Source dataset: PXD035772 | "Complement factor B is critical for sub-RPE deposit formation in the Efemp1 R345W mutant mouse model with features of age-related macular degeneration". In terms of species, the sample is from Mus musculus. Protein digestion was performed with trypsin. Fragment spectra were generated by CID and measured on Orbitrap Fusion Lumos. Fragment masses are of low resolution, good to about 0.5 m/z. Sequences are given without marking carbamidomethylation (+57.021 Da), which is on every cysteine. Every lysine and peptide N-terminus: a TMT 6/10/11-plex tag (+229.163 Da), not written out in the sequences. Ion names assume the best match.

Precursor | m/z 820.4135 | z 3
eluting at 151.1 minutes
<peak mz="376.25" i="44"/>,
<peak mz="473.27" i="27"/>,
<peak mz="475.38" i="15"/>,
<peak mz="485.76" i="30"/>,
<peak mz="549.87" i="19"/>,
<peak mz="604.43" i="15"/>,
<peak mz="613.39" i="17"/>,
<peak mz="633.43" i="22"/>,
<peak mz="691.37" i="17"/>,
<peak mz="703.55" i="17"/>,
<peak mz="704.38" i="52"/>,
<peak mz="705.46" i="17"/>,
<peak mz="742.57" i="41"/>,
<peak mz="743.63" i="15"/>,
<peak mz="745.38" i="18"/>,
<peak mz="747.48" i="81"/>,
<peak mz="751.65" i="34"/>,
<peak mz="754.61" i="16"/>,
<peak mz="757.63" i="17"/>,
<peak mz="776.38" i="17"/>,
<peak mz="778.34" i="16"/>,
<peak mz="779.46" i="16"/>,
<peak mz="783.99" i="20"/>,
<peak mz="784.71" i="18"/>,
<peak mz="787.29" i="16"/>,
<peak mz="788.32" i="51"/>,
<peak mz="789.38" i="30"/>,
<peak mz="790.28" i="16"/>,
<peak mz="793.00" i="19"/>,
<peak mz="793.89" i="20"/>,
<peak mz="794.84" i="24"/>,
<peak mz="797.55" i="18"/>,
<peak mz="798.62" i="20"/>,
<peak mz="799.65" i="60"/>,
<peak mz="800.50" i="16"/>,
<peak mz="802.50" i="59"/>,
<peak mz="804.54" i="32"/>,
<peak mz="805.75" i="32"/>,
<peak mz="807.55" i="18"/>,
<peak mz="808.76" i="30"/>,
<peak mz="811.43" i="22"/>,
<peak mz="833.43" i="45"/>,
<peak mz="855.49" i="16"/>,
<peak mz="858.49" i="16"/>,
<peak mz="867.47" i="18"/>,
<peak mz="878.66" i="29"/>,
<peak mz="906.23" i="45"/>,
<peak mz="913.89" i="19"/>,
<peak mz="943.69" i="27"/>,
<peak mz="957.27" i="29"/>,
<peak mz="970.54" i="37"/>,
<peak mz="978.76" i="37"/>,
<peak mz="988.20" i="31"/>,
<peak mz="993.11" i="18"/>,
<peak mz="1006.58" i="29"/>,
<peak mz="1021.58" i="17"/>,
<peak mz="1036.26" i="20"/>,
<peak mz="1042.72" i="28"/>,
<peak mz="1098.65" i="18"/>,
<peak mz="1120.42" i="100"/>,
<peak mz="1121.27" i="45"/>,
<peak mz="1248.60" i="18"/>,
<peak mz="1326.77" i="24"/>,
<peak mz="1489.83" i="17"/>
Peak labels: y3 +NSR 376.25; y4 +V 475.38; y6 +AS 633.43; y7 +A 704.38; y8 +E 833.43; y9 +H 970.54; y9++ 485.76; y11 +DY 1248.60; y17++ 988.20; b4 613.39; b5 +E 742.57; b6 +L 855.49; b8 +NE 1098.65; b10 +LD 1326.77; b11 +Y 1489.83; b11++ 745.38; b13++ +HE 878.66; b14++ +A 913.89; b16++ +AS 993.11; b17++ +V 1042.72; y14-H2O++ 793.89; y7 isotope 705.46; b5 isotope 743.63
ID: ALAQELNELDYHEAASVNSR
Reliability: 99%
Modified residues: only the fixed ones
Molecular formula: C102[13C]4H168N29[15N]O37
Calculated mass: 2458.2291 Da
Cleavages seen: 13 of 19
Stretches of unproven order: A1-A3, N7-E8, A15-S16, N18-R20